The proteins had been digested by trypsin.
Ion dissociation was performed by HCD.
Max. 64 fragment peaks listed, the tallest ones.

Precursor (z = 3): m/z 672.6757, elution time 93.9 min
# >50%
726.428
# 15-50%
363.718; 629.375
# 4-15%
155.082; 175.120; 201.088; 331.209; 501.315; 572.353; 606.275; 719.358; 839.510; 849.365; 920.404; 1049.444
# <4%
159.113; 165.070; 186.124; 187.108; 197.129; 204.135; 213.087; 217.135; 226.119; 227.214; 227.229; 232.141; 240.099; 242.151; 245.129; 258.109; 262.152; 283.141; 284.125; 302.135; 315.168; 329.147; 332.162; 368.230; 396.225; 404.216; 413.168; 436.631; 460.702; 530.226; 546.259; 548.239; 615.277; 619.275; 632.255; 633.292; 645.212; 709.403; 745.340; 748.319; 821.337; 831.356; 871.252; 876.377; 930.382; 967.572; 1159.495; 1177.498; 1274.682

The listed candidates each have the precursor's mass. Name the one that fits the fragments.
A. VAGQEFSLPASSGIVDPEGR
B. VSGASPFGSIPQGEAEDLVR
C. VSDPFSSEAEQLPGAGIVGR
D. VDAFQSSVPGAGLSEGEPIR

The answer is C. Number of matched b and y ions: 2 for A, 3 for B, 18 for C and 1 for D.

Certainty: secure, 99%
Peak identities: int PG = 155.082, a2 = 159.113, y1 = 175.120, b2 = 187.108, int EA = 201.088, int DP = 213.087, int PF-CO = 217.135, int PGA = 226.119, y2 = 232.141, int EQ-H2O = 240.099, int QL = 242.151, int PF = 245.129, int EQ = 258.109, int PGAG = 283.141, b3-H2O = 284.125, b3 = 302.135, int AEQ = 329.147, y3 = 331.209, int PFS = 332.162, y8++ = 363.718, int QLPG = 396.225, y5 = 501.315, b5 = 546.259, int PFSSE = 548.239, y6 = 572.353, b6-H2O = 615.277, int PFSSEA = 619.275, y7 = 629.375, b6 = 633.292, y8-NH3 = 709.403, y8 = 726.428, b8-H2O = 831.356, y9 = 839.510, b8 = 849.365, b9 = 920.404, y10 = 967.572, b10 = 1049.444, b11-H2O = 1159.495, b11 = 1177.498